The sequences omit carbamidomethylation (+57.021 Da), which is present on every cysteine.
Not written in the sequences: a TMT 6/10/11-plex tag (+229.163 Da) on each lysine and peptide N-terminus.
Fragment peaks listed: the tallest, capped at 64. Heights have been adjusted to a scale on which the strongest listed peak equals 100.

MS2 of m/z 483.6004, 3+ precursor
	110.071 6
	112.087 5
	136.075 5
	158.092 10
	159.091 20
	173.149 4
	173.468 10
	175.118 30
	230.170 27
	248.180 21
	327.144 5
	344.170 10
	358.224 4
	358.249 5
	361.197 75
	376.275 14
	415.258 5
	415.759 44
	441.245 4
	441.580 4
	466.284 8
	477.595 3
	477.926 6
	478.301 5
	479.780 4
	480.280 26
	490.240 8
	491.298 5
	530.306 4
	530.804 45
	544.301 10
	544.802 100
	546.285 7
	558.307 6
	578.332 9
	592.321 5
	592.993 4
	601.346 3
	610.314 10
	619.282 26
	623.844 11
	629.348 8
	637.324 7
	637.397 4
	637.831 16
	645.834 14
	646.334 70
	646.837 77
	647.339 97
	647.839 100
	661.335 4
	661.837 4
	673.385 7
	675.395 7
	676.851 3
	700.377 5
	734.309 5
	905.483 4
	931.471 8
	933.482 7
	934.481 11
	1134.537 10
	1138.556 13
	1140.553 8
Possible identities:
- QKDEEWR [99%]
Mods: only the fixed ones | Theoretical neutral mass: 1447.7825 Da | Mass error: -2.2 ppm | Bond coverage: 6 of 6 | Source protein: Putative paired amphipathic helix protein (CTHT_0054930, G0SBV5) | Precursor neutral mass: 1447.779 Da
Labelled peaks:
	110.071 6 <n/a>
	112.087 5 <R-17 immonium>
	136.075 5 <n/a>
	158.092 10 <y1-17>
	159.091 20 <W immonium>
	173.149 4 <n/a>
	173.468 10 <n/a>
	175.118 30 <y1>
	230.170 27 <cleaved tag>
	248.180 21 <n/a>
	327.144 5 <n/a>
	344.170 10 <y2-17>
	358.224 4 <b1>
	358.249 5 <b2^2+>
	361.197 75 <y2>
	376.275 14 <n/a>
	415.258 5 <n/a>
	415.759 44 <b3^2+>
	441.245 4 <n/a>
	441.580 4 <n/a>
	466.284 8 <n/a>
	477.595 3 <precursor-18^3+>
	477.926 6 <precursor-17^3+>
	478.301 5 <n/a>
	479.780 4 <n/a>
	480.280 26 <b4^2+>
	490.240 8 <y3>
	491.298 5 <n/a>
	530.306 4 <n/a>
	530.804 45 <n/a>
	544.301 10 <n/a>
	544.802 100 <b5^2+>
	546.285 7 <y6^2+>
	558.307 6 <n/a>
	578.332 9 <n/a>
	592.321 5 <n/a>
	592.993 4 <n/a>
	601.346 3 <n/a>
	610.314 10 <n/a>
	619.282 26 <y4>
	623.844 11 <n/a>
	629.348 8 <n/a>
	637.324 7 <n/a>
	637.397 4 <n/a>
	637.831 16 <n/a>
	645.834 14 <n/a>
	646.334 70 <n/a>
	646.837 77 <n/a>
	647.339 97 <n/a>
	647.839 100 <n/a>
	661.335 4 <n/a>
	661.837 4 <n/a>
	673.385 7 <n/a>
	675.395 7 <n/a>
	676.851 3 <n/a>
	700.377 5 <n/a>
	734.309 5 <y5>
	905.483 4 <n/a>
	931.471 8 <n/a>
	933.482 7 <n/a>
	934.481 11 <n/a>
	1134.537 10 <n/a>
	1138.556 13 <n/a>
	1140.553 8 <n/a>
Likely also present: VDNAATASDK (3+), giving y1 at 376.28, y2 at 491.30, b3 at 558.31, y3 at 578.33, b4 at 629.35, b5 at 700.38

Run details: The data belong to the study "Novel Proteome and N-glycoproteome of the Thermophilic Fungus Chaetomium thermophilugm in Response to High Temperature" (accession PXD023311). The specimen is from Thermochaetoides thermophila. Experimental condition: strain: CGMCC 3.17990; material: mycelium; medium: CCM medium; time: 3 days growth; temperature: 30, 50 and 55 °C mixed in one TMT set; fraction: 7. The proteins had been digested by trypsin. Instrument used: Q Exactive Plus. Fragmentation used: HCD.